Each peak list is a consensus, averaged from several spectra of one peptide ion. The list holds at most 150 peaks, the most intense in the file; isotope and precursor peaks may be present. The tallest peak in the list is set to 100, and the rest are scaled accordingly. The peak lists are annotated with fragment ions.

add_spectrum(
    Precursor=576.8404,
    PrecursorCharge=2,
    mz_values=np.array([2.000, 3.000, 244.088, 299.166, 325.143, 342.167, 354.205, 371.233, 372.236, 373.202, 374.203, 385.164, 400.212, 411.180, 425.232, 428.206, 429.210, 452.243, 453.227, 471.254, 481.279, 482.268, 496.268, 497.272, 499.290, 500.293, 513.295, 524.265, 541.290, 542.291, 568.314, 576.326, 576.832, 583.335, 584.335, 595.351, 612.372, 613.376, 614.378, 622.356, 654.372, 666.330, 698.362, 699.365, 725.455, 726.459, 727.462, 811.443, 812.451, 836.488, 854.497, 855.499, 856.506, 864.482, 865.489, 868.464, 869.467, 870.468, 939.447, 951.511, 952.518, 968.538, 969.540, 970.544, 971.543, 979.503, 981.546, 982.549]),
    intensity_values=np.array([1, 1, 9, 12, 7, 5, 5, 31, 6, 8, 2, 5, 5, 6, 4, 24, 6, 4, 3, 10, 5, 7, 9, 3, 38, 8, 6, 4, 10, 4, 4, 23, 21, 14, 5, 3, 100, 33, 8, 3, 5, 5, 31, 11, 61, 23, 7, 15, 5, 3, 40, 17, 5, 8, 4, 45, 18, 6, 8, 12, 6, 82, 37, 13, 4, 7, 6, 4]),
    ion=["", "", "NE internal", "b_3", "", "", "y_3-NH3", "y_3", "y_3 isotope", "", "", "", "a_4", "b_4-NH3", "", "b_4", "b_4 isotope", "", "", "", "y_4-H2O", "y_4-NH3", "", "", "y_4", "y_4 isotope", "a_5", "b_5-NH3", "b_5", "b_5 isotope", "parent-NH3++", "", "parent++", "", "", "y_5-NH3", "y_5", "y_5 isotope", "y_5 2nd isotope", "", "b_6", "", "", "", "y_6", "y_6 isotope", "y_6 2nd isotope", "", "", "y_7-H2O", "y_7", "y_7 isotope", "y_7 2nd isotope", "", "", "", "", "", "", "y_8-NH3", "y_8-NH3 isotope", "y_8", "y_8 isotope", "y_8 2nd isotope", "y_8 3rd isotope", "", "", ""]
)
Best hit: AINEILQPVR
Reliability: almost certain
Modifications: none
Matched intensity: 71%

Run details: Species sampled: Zea mays. The fragments were produced by CID.